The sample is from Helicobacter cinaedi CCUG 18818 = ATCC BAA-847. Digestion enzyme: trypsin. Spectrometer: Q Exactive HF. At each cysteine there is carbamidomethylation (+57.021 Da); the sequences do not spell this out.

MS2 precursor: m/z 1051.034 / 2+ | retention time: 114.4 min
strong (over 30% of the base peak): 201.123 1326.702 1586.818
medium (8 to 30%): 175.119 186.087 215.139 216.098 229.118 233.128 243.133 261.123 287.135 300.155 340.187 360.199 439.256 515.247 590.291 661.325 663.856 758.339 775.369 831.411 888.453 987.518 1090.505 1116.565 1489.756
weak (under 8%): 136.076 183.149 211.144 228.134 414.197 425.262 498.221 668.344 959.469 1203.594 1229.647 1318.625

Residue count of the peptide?
The peptide is 20 residues long.

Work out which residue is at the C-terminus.
Arginine, written R.

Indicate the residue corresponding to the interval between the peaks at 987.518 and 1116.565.
The interval measures 129.047 and matches glutamate (E), residue mass 129.043.

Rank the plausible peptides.
DIANTPYPIEVINATEGGAR
Probability correct: 99%

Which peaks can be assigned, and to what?
136.076 → Y immonium
175.119 → y1
183.149 → internal-PI-CO
186.087 → internal-AN
201.123 → a2
211.144 → internal-PI
215.139 → internal-IE-CO
216.098 → internal-NT
228.134 → internal-IN
229.118 → b2
233.128 → internal-PY-CO
243.133 → internal-IE
261.123 → internal-PY
287.135 → internal-ANT
300.155 → b3
340.187 → internal-PIE
360.199 → y4
414.197 → b4
439.256 → internal-PIEV
498.221 → b5-NH3
515.247 → b5
590.291 → y6
661.325 → y7
663.856 → y13 2+
758.339 → b7-NH3
775.369 → b7
888.453 → y9
987.518 → y10
1116.565 → y11
1229.647 → y12
1326.702 → b12
1489.756 → y14
1586.818 → y15

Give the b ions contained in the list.
b2, b3, b4, b5, b7 and b12.

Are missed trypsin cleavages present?
No.

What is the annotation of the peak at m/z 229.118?
m/z: 229.118 | Ion: b2 | Description: the first 2 residues (DI), charge 1+